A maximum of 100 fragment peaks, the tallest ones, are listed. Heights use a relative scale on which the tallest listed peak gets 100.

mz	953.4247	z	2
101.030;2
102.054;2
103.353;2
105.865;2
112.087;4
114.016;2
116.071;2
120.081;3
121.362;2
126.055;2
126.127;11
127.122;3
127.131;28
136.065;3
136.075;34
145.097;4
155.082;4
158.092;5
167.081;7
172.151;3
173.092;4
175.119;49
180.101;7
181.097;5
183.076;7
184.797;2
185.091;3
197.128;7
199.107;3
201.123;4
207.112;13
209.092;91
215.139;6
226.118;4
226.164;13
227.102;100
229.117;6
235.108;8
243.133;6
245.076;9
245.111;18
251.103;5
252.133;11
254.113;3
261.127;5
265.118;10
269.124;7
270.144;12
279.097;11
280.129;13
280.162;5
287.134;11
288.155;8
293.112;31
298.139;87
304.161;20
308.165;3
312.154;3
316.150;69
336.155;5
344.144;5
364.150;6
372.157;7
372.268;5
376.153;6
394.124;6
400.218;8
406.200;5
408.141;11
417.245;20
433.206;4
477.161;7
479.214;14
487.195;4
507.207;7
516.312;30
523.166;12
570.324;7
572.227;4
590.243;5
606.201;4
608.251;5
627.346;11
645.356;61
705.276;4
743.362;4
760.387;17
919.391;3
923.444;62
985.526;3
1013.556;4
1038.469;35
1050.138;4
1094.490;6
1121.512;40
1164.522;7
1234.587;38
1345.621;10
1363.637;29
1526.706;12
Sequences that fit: {"(+42.01)-TTAYELM(+15.99)DYDEVIER": "confident"}
Molecular formula: C82H124N18O32S
Precursor mass error: -0.1 ppm
Matched intensity: 73%
Bond coverage: 12 of 14
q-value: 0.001
Source protein: Aspartyl/glutamyl-tRNA(Asn/Gln) amidotransferase subunit B (gatB, A0AA45L493)
Protein positions: 2-16
Taxon: Actinosynnema pretiosum
Marked peaks: 175.119 = y1; 304.161 = y2; 417.245 = y3; 516.312 = y4; 645.356 = y5; 760.387 = y6; 923.444 = y7; 1038.469 = y8; 245.111 = b2; 316.150 = b3; 479.214 = b4; 608.251 = b5; 158.092 = y1-NH3; 287.134 = y2-NH3; 400.218 = y3-NH3; 627.346 = y5-H2O; 743.362 = y6-NH3; 1121.512 = y9-CH4SO; 1234.587 = y10-CH4SO; 1363.637 = y11-CH4SO; 1526.706 = y12-CH4SO; 227.102 = b2-H2O; 298.139 = b3-H2O; 590.243 = b5-H2O; 116.071 = a1; 288.155 = a3; 145.097 = TA-CO internal; 155.082 = TA-H2O internal; 173.092 = TA internal; 201.123 = EV-CO internal; 207.112 = AY-CO internal; 215.139 = EL-CO internal; 229.117 = EV internal; 235.108 = AY internal; 243.133 = EL internal; 245.076 = DE internal; 251.103 = DY-CO internal; 261.127 = LM(+15.99) internal; 265.118 = YE-CO internal; 279.097 = DY internal; 293.112 = YE internal; 336.155 = TAY internal; 344.144 = DEV internal; 364.150 = AYE internal; 376.153 = LM(+15.99)D internal; 394.124 = DYD internal; 408.141 = YDE internal; 507.207 = YDEV internal; 523.166 = DYDE internal; 102.054 = E immonium; 112.087 = R-NH3 immonium; 136.075 = Y immonium

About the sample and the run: Source species: Actinosynnema pretiosum. The protease used was trypsin. Instrument = Orbitrap Fusion Lumos; fragmentation = HCD.